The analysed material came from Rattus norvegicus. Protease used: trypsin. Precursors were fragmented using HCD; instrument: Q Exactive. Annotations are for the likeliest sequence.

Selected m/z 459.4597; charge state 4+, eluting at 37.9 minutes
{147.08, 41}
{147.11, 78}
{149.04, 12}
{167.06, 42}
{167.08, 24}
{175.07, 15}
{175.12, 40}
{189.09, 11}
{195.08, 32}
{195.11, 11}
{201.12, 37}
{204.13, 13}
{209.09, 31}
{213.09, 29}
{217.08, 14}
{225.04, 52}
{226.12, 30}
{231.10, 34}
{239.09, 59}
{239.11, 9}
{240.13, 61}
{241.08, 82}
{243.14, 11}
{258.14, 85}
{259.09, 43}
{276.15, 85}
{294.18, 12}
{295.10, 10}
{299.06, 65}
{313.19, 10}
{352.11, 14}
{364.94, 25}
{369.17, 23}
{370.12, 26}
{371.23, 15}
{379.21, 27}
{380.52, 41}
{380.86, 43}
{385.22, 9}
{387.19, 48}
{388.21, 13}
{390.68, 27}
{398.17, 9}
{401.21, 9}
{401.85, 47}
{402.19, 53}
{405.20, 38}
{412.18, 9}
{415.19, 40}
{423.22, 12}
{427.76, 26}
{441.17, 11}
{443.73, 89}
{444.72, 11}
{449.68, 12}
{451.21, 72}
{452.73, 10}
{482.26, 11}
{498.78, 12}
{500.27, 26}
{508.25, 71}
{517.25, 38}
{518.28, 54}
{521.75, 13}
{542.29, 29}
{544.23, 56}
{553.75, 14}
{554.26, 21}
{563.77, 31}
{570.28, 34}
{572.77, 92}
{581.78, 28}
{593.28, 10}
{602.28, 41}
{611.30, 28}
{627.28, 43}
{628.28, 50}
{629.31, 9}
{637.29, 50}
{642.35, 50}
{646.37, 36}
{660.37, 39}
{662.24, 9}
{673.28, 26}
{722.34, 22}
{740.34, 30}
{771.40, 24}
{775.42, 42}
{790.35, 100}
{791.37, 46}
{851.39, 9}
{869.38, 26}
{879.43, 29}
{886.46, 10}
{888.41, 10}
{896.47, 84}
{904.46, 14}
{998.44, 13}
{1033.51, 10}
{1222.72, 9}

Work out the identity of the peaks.
y1 (147.11), y2 (276.15), y3 (405.20), y4 (518.28), y5 (646.37), y6 (775.42), y7 (904.46), y7²⁺ (452.73), y8²⁺ (517.25), y9²⁺ (581.78), b2 (243.14), b4 (415.19), b5 (544.23), b6 (673.28), y2-H2O (258.14), y3-H2O (387.19), y4-H2O (500.27), y6-H2O²⁺ (379.21), y7-H2O (886.46), y7-H2O²⁺ (443.73), y8-H2O²⁺ (508.25), y9-H2O²⁺ (572.77), y10-H2O²⁺ (637.29), b2-NH3 (226.12), b4-NH3 (398.17), EKL internal (371.23)

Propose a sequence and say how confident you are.
NKGDEEEEEEKLEEK (confidence 99%)

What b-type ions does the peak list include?
b2, b4, b5 and b6.

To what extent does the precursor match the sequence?
m/z (calc) = 459.4602; error = -1.0 ppm.